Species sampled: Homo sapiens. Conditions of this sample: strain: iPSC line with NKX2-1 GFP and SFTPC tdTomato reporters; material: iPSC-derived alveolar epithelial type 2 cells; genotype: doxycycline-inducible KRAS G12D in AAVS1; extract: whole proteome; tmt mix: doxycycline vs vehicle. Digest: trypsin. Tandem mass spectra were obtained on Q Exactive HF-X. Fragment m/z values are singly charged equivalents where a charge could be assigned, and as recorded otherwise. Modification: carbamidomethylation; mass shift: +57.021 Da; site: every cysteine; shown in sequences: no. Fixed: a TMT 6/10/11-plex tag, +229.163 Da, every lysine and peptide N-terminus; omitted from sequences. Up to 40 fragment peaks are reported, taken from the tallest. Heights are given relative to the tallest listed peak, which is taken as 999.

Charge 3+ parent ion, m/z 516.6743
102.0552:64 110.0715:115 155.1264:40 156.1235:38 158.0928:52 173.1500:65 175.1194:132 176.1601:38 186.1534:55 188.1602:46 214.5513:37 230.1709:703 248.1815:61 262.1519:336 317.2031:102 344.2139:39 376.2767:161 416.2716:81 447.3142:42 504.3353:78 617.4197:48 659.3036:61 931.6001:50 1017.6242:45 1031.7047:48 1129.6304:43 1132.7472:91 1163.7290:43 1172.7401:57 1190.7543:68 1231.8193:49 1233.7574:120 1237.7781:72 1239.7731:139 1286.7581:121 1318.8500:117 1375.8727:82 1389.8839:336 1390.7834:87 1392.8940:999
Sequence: SVTGKIQK
Certainty: 99%
Close rivals: none in contention
Chemical formula: C61[13C]12H129N14[15N]3O18; Monoisotopic mass: 1547.0015 Da; Precursor error: -0.3 ppm; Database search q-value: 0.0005; Source protein: SWI/SNF-related matrix-associated actin-dependent regulator of chromatin subfamily A member 4 (SMARCA4, P51532); Residues: 492-499; Protein's organism: Homo sapiens; Neutral mass: 1547.001 Da
Fragment ions: {"y1": 376.2767, "y2": 504.3353, "y3": 617.4197, "y5": 1031.7047, "y6": 1132.7472, "y7": 1231.8193, "b1": 317.2031, "b2": 416.2716, "b5": 931.6001, "b7": 1172.7401, "intact tag": 230.1709}